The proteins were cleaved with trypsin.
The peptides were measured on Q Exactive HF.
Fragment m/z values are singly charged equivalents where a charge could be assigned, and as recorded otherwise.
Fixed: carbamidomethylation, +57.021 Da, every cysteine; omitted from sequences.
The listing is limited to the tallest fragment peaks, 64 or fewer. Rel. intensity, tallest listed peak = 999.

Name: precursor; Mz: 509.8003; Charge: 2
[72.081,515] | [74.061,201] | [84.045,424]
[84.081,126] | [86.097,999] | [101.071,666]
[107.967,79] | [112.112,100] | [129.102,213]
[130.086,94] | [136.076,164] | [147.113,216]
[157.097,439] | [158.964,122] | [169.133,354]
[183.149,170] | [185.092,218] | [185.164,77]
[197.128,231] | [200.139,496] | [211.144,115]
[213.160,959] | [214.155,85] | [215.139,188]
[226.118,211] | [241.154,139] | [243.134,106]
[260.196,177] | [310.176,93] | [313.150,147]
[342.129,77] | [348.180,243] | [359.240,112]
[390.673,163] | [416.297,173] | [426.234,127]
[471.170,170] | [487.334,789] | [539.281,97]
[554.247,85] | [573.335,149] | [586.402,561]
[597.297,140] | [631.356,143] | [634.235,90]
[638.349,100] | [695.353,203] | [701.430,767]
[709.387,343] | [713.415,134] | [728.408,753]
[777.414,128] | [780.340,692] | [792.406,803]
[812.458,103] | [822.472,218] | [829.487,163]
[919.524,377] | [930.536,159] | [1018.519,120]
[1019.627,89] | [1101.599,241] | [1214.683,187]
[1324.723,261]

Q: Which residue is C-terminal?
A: Residue: lysine (K).

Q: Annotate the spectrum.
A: imm(V) (72.081), imm(T) (74.061), imm(K-NH3) (84.081), imm(L/I) (86.097), y1-H2O (129.102), y1-NH3 (130.086), imm(Y) (136.076), y1 (147.113), a2 (169.133), b2 (197.128), y5 (539.281), y6 (638.349), y7 (709.387), y8 (822.472), y9 (919.524)

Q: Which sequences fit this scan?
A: VPLAVYGATK, probability 99%

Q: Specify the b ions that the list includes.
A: b2.

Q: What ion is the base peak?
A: The peak at m/z 86.097 is imm(L/I): the immonium ion of leucine or isoleucine.